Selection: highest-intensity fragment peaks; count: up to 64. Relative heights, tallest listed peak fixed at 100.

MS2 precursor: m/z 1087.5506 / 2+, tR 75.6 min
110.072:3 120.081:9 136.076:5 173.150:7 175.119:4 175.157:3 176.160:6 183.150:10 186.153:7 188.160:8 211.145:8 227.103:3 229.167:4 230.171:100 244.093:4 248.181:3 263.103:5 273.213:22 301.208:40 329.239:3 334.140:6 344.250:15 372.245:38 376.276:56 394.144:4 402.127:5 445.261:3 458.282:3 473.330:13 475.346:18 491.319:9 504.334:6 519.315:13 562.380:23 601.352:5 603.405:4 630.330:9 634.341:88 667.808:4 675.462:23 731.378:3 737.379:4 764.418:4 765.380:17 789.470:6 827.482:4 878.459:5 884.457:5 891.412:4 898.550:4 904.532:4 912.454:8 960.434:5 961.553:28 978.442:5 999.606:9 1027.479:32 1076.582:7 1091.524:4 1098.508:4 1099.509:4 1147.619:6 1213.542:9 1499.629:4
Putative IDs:
#1 (+229.16)-AAFDMFDADGGGDISVK(+229.16) (confidence 0.99)
Mods: a TMT 6/10/11-plex tag on the N-terminus and a TMT 6/10/11-plex tag on K17
Calculated mass: 2173.0767 Da
Mass error: +4.6 ppm
Matched intensity: 77%
Backbone bonds with an ion: 14 of 16
Protein: Troponin C, skeletal muscle (Tnnc2, P20801)
Residues: 22-38
Measured neutral mass: 2173.087 Da
Labelled peaks:
120.081,Imm-F
230.171,whole tag
244.093,int(ADG)
263.103,int(FD)
273.213,a1
301.208,b1
334.140,int(AFD)
344.250,a2
372.245,b2
376.276,y1
394.144,int(FDM)
475.346,y2
491.319,a3
519.315,b3
562.380,y3
634.341,b4
675.462,y4
765.380,b5
884.457,a6
904.532,y7
912.454,b6
961.553,y8
1027.479,b7
1076.582,y9
1098.508,b8
1099.509,b8 13C
1147.619,y10
1213.542,b9
1499.629,b13

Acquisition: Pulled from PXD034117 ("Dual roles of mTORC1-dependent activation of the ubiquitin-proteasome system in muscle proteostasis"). Sample from Mus musculus. Sample details: material: skeletal muscle. The sample was digested using trypsin. The peptides were measured on Q Exactive HF.